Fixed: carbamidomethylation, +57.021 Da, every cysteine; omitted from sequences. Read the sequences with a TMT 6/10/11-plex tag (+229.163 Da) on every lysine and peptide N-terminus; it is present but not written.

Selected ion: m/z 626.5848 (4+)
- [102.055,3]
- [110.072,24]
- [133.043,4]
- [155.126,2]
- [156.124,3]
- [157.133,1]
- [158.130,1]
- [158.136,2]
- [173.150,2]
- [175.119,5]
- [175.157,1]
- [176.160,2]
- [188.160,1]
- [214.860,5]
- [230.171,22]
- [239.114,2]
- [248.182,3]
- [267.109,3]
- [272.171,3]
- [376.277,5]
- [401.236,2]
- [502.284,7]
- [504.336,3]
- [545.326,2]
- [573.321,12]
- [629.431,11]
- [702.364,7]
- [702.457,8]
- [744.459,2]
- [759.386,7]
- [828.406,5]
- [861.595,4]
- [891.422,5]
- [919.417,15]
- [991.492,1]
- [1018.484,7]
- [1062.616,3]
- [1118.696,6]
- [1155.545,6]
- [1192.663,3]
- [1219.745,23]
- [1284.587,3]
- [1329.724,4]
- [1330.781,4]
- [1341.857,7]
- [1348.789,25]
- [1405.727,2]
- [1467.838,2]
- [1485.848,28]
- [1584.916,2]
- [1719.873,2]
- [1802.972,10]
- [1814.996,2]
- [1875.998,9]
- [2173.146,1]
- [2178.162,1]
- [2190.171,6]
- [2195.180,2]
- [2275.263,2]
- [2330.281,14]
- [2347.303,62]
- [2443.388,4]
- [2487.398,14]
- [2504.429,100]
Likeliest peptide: GNTAEGCVHETQEKQK (confidence 99%)
PTMs: only the fixed ones
Share of listed intensity explained: 42%
Bond coverage: 13 of 15
From protein: Myb-binding protein 1A (MYBBP1A, Q9BQG0)
Peak identities:
- [102.055,3] [E immonium]
- [110.072,24] [H immonium]
- [133.043,4] [C(cam) immonium]
- [155.126,2] [?]
- [156.124,3] [?]
- [157.133,1] [?]
- [158.130,1] [?]
- [158.136,2] [?]
- [173.150,2] [?]
- [175.119,5] [?]
- [175.157,1] [?]
- [176.160,2] [?]
- [188.160,1] [?]
- [214.860,5] [?]
- [230.171,22] [intact tag]
- [239.114,2] [?]
- [248.182,3] [?]
- [267.109,3] [?]
- [272.171,3] [?]
- [376.277,5] [y1]
- [401.236,2] [b2]
- [502.284,7] [b3]
- [504.336,3] [y2]
- [545.326,2] [a4]
- [573.321,12] [b4]
- [629.431,11] [?]
- [702.364,7] [b5]
- [702.457,8] [?]
- [744.459,2] [?]
- [759.386,7] [b6]
- [828.406,5] [?]
- [861.595,4] [y3]
- [891.422,5] [a7]
- [919.417,15] [b7]
- [991.492,1] [b14-18^2]
- [1018.484,7] [b8]
- [1062.616,3] [?]
- [1118.696,6] [y5]
- [1155.545,6] [b9]
- [1192.663,3] [?]
- [1219.745,23] [y6]
- [1284.587,3] [b10]
- [1329.724,4] [?]
- [1330.781,4] [y7-18]
- [1341.857,7] [?]
- [1348.789,25] [y7]
- [1405.727,2] [?]
- [1467.838,2] [y8-18]
- [1485.848,28] [y8]
- [1584.916,2] [y9]
- [1719.873,2] [?]
- [1802.972,10] [?]
- [1814.996,2] [?]
- [1875.998,9] [?]
- [2173.146,1] [?]
- [2178.162,1] [?]
- [2190.171,6] [?]
- [2195.180,2] [?]
- [2275.263,2] [?]
- [2330.281,14] [?]
- [2347.303,62] [?]
- [2443.388,4] [?]
- [2487.398,14] [?]
- [2504.429,100] [?]

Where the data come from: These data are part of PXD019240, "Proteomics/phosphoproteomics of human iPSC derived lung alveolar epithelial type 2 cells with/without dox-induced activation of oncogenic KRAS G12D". Biological source: Homo sapiens. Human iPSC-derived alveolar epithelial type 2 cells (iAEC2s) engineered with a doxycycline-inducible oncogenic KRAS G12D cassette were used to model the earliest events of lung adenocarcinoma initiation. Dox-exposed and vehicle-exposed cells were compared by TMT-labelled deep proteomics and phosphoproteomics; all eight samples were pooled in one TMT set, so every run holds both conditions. Protease used: trypsin. Spectra from Q Exactive HF-X. Processing: isotope clusters collapsed and converted to charge 1; other peaks left as measured.